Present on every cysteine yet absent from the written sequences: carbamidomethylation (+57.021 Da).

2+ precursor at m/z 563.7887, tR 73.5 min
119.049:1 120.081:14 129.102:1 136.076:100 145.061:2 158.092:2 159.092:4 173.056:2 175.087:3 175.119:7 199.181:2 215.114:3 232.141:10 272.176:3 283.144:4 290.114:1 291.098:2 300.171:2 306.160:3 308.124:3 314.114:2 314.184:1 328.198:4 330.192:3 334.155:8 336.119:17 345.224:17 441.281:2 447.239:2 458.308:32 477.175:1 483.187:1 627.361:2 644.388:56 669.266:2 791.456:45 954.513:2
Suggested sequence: DGYFWILGR
ID confidence: 50%
Next best: DGYFWIIGR (50%)
Leucine and isoleucine cannot be told apart here.
Precursor neutral mass: 1125.563 Da
Labelled peaks (first sequence): 175.119 = y1 | 232.141 = y2 | 345.224 = y3 | 458.308 = y4 | 644.388 = y5 | 791.456 = y6 | 954.513 = y7 | 173.056 = b2 | 336.119 = b3 | 483.187 = b4 | 669.266 = b5 | 158.092 = y1-NH3 | 215.114 = y2-NH3 | 328.198 = y3-NH3 | 441.281 = y4-NH3 | 627.361 = y5-NH3 | 314.184 = y5-NH3^2 | 145.061 = a2 | 308.124 = a3 | 272.176 = WI-CO internal | 300.171 = WI internal | 306.160 = FW-CO internal | 334.155 = FW internal | 447.239 = FWI internal | 120.081 = immonium F | 136.076 = immonium Y | 159.092 = immonium W

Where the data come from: enzyme=trypsin. For these measurements the instrument was Orbitrap Exploris 480 and fragmentation was done by HCD.